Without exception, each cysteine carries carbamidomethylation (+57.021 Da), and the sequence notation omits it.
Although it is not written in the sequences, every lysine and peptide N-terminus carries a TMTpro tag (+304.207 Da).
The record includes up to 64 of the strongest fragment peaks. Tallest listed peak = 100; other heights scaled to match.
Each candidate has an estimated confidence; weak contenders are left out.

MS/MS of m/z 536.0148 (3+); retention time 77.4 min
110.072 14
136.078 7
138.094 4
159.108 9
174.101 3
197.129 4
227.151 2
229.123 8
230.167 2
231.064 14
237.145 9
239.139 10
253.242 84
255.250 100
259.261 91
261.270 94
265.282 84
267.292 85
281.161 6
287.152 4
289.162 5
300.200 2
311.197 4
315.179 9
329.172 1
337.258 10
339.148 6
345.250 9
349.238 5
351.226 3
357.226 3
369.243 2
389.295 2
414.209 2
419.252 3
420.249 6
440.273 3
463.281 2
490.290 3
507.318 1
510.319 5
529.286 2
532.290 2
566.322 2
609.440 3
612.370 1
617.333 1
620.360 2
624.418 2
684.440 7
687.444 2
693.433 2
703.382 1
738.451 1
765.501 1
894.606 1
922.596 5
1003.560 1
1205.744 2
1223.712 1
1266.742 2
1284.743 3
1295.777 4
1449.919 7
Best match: NAKPVSILR (prob. 90%)
Theoretical neutral mass: 1605.0223 Da | Precursor error: +0.2 ppm | Cleavages seen: 5 of 8 | Precursor neutral mass: 1605.023 Da | Order not fixed by the main ion series: V5-S6, I7-R9
Fragment ions:
  419.252 b1
  490.290 b2
  510.319 b4^2+
  684.440 y6
  894.606 a3
  922.596 b3
  1205.744 b6

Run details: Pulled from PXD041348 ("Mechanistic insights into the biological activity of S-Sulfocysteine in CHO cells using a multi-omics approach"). The sample was sourced from Cricetulus griseus. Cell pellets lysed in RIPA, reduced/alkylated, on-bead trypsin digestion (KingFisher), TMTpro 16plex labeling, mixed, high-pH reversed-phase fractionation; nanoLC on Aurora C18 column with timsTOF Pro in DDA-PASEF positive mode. Proteins were cut into peptides with trypsin. The mass spectrometer was timsTOF Pro.